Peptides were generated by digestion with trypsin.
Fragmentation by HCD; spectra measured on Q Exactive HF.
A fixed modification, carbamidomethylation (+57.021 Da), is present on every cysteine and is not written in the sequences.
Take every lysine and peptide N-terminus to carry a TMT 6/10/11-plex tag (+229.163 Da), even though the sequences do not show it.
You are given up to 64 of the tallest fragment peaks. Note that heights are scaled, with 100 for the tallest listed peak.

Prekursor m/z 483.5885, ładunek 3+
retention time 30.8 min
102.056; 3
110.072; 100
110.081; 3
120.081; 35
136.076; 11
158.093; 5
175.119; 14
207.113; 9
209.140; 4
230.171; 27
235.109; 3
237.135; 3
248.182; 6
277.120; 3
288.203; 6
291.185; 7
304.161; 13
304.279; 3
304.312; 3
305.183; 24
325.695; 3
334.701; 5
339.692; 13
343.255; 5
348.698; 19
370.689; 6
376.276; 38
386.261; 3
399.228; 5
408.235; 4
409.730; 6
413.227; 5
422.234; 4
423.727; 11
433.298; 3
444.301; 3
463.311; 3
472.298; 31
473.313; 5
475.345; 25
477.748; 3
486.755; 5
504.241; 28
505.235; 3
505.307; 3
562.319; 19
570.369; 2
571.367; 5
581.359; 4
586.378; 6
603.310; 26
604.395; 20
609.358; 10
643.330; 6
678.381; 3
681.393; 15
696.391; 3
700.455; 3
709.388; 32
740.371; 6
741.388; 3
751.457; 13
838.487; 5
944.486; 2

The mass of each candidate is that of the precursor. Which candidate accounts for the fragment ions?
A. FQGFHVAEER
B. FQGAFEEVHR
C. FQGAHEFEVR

Answer: A
Matched fragment ions of the b and y series: 9 for A, 3 for B and 3 for C.

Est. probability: 99%
Annotation: 175.12 is y1, 304.16 is y2, 504.24 is y4, 603.31 is y5, 740.37 is y6, 370.69 is y6^2, 562.32 is b3, 709.39 is b4, 423.73 is b5^2, 158.09 is y1-NH3, 681.39 is a4, 209.14 is HV-CO internal, 237.14 is HV internal, 102.06 is imm E, 110.07 is imm H, 120.08 is imm F, 230.17 is cleaved tag
Another precursor seems to contribute: IEHSFEVK (3+, m/z 482.95): 376.28 is y1, 472.30 is b2, 475.35 is y2, 609.36 is b3, 696.39 is b4, 751.46 is y4, 838.49 is y5